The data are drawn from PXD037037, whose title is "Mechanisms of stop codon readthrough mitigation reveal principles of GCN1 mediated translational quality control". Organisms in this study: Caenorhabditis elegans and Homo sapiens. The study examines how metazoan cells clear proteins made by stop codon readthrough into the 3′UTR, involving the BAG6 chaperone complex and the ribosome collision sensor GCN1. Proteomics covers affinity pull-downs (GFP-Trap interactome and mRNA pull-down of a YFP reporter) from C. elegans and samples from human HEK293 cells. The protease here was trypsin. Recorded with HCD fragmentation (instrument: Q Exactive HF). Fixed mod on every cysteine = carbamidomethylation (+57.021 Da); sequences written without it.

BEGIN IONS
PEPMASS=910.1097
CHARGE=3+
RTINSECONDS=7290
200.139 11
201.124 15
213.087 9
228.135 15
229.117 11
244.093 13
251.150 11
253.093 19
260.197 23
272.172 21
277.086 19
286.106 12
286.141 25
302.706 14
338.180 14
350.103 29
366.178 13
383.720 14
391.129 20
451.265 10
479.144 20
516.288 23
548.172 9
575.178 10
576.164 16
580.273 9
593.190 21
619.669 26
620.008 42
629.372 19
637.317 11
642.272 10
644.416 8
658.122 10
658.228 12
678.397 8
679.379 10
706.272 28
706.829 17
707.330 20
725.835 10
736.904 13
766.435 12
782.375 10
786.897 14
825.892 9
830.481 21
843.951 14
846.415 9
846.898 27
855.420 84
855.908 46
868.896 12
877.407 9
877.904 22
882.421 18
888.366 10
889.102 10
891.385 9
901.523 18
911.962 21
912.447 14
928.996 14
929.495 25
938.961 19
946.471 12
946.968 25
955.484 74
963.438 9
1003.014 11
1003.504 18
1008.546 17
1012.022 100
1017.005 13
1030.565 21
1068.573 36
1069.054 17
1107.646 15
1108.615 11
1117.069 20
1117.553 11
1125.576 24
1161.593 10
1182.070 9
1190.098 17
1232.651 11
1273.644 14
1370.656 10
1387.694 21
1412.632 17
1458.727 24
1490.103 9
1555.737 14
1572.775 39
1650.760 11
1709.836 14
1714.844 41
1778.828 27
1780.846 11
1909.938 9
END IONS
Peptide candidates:
- SDM[+15.9949]ENIISIHNANNEEAWREVLK | 0.99
Modified residues: oxidation on M3
Elemental formula: C115H182N34O41S
Bond coverage: 16 of 22
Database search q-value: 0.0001
Protein: Probable holocytochrome-c-type synthase (cchl-1, P53703)
Residues: 134-156
Residues whose order the peaks leave open: S1-M3, N14-E15, R19-V21, L22-K23
Peak identities: 260.197 y_2+, 644.416 y_5+, 830.481 y_6+, 901.523 y_7+, 451.265 y_7++, 1030.565 y_8+, 1273.644 y_10+, 1387.694 y_11+, 1458.727 y_12+, 1572.775 y_13+, 786.897 y_13++, 1709.836 y_14+, 855.420 y_14++, 911.962 y_15++, 1909.938 y_16+, 955.484 y_16++, 1012.022 y_17++, 1068.573 y_18++, 1125.576 y_19++, 1190.098 y_20++, 350.103 b_3+, 479.144 b_4+, 593.190 b_5+, 706.272 b_6+, 1370.656 y_11-NH3+, 1555.737 y_13-NH3+, 846.415 y_14-H2O++, 846.898 y_14-NH3++, 946.471 y_16-H2O++, 946.968 y_16-NH3++, 1003.014 y_17-H2O++, 1003.504 y_17-NH3++, 1117.069 y_19-NH3++, 286.106 b_3-CH4SO+, 575.178 b_5-H2O+, 576.164 b_5-NH3+, 642.272 b_6-CH4SO+, 888.366 b_8-H2O+, 200.139 int(NI-CO), 201.124 int(IS), 228.135 int(NI), 229.117 int(EV), 244.093 int(EN), 251.150 int(IH), 277.086 int(M[+15.9949]E), 338.180 int(SIH), 391.129 int(M[+15.9949]EN)